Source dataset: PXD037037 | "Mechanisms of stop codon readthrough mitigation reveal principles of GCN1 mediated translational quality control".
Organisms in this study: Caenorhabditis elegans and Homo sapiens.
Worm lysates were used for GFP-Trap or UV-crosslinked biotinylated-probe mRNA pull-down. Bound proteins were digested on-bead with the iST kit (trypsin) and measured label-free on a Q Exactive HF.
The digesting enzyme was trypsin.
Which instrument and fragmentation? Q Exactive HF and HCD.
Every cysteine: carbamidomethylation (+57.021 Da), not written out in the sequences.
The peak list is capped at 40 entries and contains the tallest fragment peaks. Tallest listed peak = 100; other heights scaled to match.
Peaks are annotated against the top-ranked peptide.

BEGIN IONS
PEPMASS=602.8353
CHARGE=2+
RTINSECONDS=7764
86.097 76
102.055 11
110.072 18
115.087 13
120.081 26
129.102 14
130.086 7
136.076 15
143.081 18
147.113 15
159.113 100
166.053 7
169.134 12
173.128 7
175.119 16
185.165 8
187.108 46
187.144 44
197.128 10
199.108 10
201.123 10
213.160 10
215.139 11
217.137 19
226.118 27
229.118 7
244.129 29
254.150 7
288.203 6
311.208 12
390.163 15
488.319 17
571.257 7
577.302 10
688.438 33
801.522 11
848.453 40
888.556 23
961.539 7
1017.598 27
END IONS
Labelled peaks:
y1 +K 147.113
y5 577.302
y8 +GTI 848.453
y9 +I 961.539
b2 +AA 143.081
b3 +T 244.129
y1-H2O 129.102
y1-NH3 130.086
b3-H2O 226.118
a2 115.087
imm(L/I) 86.097
Peptide: AATIGTIADMIK, very likely, 90%
Molecular formula: C52H93N13O17S
Mass error: +2.3 ppm
Bonds covered: 5 of 11
Protein match: Peptidase M14 carboxypeptidase A domain-containing protein (cpd-1, P91359)
Location: 609-620
Organism: Caenorhabditis elegans
Observed mass: 1203.656 Da
Residues whose order the peaks leave open: G5-I7, A8-I11